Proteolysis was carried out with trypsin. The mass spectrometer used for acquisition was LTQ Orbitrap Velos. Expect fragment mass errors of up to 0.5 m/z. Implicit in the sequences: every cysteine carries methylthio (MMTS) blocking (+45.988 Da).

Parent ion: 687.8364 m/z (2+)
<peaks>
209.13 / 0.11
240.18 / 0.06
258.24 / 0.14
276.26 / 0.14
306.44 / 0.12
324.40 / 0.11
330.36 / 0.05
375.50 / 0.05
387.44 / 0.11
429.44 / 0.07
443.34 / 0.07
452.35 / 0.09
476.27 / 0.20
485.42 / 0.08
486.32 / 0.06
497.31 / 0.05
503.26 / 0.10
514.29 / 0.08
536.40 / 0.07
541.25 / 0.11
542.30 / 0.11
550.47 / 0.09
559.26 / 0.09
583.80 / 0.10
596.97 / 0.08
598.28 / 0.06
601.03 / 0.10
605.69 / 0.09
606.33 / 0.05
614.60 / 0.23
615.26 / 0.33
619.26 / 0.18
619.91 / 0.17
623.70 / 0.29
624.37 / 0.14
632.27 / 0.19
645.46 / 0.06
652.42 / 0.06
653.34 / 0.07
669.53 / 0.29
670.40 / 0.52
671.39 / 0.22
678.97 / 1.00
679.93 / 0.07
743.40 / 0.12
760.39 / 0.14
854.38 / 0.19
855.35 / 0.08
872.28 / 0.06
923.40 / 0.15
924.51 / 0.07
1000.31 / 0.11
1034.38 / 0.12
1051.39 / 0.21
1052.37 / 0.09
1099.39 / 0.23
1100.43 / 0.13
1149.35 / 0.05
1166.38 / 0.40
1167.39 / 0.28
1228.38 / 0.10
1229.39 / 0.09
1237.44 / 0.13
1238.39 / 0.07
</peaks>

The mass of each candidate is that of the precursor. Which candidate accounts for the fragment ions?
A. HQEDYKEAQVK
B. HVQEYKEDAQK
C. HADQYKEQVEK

C, sequence HADQYKEQVEK. Totals of matched b and y ions: 4 for A, 6 for B and 22 for C.

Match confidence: 99%
Explained peaks: 276.26: y2; 503.26: y4; 632.27: y5; 760.39: y6; 923.40: y7; 1051.39: y8; 1166.38: y9; 583.80: y9^2; 1237.44: y10; 619.26: y10^2; 209.13: b2; 452.35: b4; 615.26: b5; 872.28: b7; 1000.31: b8; 1099.39: b9; 1228.38: b10; 1034.38: y8-NH3; 1149.35: y9-NH3; 598.28: b5-NH3; 854.38: b7-H2O; 743.40: b6 or y6-NH3; 678.97: parent-H2O^2; 924.51: y7+i; 1052.37: y8+i; 1100.43: b9+i; 1167.39: y9+i; 1229.39: b10+i; 1238.39: y10+i